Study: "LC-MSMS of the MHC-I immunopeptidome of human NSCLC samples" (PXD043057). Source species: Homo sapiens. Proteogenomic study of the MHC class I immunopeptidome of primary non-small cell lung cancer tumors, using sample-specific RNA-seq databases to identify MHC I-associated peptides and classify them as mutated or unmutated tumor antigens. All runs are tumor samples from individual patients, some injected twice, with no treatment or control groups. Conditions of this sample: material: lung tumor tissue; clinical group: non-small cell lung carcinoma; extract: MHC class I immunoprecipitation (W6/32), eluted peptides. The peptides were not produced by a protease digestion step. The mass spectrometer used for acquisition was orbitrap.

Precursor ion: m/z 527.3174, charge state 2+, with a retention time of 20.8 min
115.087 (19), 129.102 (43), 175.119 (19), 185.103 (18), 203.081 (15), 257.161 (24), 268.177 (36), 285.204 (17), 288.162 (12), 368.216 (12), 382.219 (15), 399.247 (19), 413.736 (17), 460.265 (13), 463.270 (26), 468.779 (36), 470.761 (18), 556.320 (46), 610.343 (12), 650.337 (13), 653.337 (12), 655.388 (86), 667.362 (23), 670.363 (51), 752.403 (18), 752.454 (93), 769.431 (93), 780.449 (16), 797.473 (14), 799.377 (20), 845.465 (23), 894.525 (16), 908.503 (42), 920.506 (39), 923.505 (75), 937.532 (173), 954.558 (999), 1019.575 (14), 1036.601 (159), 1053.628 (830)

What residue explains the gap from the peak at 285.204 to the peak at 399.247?
Measured gap 114.043 versus residue mass 114.043: a match to asparagine (N).

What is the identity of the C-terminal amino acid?
V, that is, valine.

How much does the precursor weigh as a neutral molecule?
The neutral mass is 1052.620 Da, from (m/z − 1.00728) × 2.

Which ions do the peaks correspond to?
655.39 y6+
769.43 y7+ +N
463.27 y8++ +R
285.20 b2+ +KR
399.25 b3+ +N
610.34 b5+ +PN
667.36 b6+ +G
780.45 b7+ +I
468.78 b8++ +R
257.16 y2-NH3+
752.40 y7-NH3+
908.50 y8-NH3+
268.18 b2-NH3+
382.22 b3-NH3+
650.34 b6-NH3+
460.27 b8-NH3++
752.45 a7+
1053.63 prec+

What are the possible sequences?
KRNPNGIRV 0.99

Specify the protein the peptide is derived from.
Kynureninase (KYNU, Q16719), residues 427 to 435.

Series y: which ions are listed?
y6, y7 and y8.

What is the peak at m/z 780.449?
The peak at m/z 780.449 belongs to b7+, i.e. the first 7 residues (KRNPNGI), charge 1+.